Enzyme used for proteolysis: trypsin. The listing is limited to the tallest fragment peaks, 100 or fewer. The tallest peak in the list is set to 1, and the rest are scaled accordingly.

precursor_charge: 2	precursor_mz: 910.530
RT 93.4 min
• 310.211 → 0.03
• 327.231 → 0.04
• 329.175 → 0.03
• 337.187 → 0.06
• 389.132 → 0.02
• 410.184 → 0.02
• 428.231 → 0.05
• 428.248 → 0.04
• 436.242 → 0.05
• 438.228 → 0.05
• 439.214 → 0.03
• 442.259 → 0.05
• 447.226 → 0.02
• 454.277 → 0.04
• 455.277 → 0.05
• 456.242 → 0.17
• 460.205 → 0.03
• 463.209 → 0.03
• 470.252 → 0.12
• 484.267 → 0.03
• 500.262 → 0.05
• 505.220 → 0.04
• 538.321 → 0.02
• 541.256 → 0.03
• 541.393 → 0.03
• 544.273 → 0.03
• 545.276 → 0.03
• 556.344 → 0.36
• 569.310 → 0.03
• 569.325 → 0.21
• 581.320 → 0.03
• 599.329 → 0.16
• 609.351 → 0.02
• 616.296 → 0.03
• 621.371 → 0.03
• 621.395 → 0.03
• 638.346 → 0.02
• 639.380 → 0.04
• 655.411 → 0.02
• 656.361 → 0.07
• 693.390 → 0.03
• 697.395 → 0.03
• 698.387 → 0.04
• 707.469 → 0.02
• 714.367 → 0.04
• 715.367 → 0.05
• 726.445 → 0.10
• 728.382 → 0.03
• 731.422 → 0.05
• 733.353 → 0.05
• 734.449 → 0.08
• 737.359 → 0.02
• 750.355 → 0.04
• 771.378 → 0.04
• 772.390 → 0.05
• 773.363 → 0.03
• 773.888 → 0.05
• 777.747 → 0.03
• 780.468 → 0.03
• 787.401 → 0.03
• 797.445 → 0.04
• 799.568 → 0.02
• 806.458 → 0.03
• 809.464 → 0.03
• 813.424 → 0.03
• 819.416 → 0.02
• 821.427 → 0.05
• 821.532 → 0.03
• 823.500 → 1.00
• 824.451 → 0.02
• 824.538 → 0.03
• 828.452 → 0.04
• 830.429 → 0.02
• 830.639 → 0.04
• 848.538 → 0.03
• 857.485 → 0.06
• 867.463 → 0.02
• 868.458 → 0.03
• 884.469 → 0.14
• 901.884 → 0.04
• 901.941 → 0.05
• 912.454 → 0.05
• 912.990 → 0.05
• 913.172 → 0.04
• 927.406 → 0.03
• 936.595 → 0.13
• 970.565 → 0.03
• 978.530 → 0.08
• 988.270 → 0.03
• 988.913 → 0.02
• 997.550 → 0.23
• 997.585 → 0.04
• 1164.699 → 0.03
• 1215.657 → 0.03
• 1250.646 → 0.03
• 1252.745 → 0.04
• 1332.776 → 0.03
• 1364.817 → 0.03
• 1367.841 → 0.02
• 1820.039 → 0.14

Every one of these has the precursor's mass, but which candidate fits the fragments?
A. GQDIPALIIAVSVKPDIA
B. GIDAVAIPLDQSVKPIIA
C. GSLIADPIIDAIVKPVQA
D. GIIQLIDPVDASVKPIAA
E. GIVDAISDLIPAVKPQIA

Select E (GIVDAISDLIPAVKPQIA). Totals of matched b and y ions: 2 for A, 4 for B, 1 for C, 2 for D and 15 for E.

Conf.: 99%
Interpreted peaks: y8 (823.500); y5 (556.344); b10 (997.550); b6 (569.325); b5 (456.242); b9 (884.469); precursor (1820.039); y9 (936.595); y7 (726.445); b7 (656.361); b17-NH3²⁺ (857.485); b5-H2O (438.228); b8 (771.378); y4 (428.248); y11 (1164.699); b16²⁺ (809.464); y13 (1364.817); int(PAVKPQ) (621.371); b7-H2O (638.346); y6 (655.411)